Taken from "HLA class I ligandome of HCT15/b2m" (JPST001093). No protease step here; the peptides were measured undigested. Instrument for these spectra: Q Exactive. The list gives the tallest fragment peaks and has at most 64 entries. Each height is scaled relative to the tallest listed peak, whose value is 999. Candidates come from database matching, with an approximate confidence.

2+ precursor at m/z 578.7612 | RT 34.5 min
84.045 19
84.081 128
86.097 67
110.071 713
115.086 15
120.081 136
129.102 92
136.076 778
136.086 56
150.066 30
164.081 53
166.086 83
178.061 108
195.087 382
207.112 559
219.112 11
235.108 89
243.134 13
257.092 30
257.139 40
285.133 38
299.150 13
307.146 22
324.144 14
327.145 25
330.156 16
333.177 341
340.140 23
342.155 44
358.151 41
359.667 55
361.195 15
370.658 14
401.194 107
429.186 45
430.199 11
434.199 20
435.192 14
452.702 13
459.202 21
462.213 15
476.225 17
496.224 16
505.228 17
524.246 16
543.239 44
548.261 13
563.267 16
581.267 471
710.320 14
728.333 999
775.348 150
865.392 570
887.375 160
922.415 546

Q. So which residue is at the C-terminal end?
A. Phenylalanine, symbol F.

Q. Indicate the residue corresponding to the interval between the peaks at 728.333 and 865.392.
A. Difference 137.059, in line with histidine (H) (residue mass 137.059).

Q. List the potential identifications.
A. AYGHFGRDSF (near certain)

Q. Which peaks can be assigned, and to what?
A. imm H = 110.07, imm F = 120.08, imm Y = 136.08, y1 = 166.09, int GH = 195.09, a2 = 207.11, b2 = 235.11, int HF-CO = 257.14, int HF = 285.13, int GHF = 342.16, int YGH = 358.15, int FGR = 361.20, a4 = 401.19, b4 = 429.19, b8²⁺ = 452.70, int FGRD = 476.23, b9²⁺ = 496.22, y4 = 524.25, y9²⁺ = 543.24, y5 = 581.27, y6-H2O = 710.32, y6 = 728.33, y7 = 865.39, b8-NH3 = 887.38, y8 = 922.42

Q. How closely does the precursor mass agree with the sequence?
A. theoretical_mz=578.7622; error=-1.6 ppm.

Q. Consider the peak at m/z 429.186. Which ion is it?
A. The peak at m/z 429.186 belongs to b4, i.e. the first 4 residues (AYGH), charge 1+.